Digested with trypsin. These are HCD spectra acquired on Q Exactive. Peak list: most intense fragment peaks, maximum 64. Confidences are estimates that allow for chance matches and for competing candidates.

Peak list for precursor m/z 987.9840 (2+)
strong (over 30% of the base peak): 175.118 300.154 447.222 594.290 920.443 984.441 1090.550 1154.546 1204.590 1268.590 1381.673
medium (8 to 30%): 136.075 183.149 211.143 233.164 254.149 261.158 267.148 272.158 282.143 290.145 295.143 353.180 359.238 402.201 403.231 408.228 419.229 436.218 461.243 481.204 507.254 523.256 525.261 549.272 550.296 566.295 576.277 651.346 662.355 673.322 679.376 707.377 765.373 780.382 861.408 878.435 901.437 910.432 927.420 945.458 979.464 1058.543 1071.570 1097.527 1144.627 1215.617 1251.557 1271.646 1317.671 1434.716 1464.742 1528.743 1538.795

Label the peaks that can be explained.
y1: 175.118
int. IF-CO: 233.164
int. IF: 261.158
int. FF-CO: 267.148
a3: 272.158
b3-H2O: 282.143
y2: 290.145
int. FF: 295.143
b3: 300.154
y3: 403.231
int. IFF: 408.228
a4: 419.229
b4: 447.222
int. DIFF: 523.256
y4: 550.296
a5: 566.295
b5-H2O: 576.277
b5: 594.290
y5: 651.346
a6: 679.376
b6: 707.377
y6: 780.382
b8-NH3: 861.408
b8: 878.435
y8-CH4SO: 920.443
y7: 927.420
prec-NH3²⁺: 979.464
y8: 984.441
y10-CH4SO: 1090.550
y9: 1097.527
y10: 1154.546
y11-CH4SO: 1204.590
y11-NH3: 1251.557
y11: 1268.590
y12-CH4SO: 1317.671
y12: 1381.673
y13-CH4SO: 1464.742
y13: 1528.743

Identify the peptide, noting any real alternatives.
ADIFFINGLGM(ox)ETFLDR
Confidence: 0.99

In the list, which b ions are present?
b3, b4, b5, b6 and b8.

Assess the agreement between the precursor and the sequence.
m/z calculated: 987.9851. Resulting error: -1.1 ppm.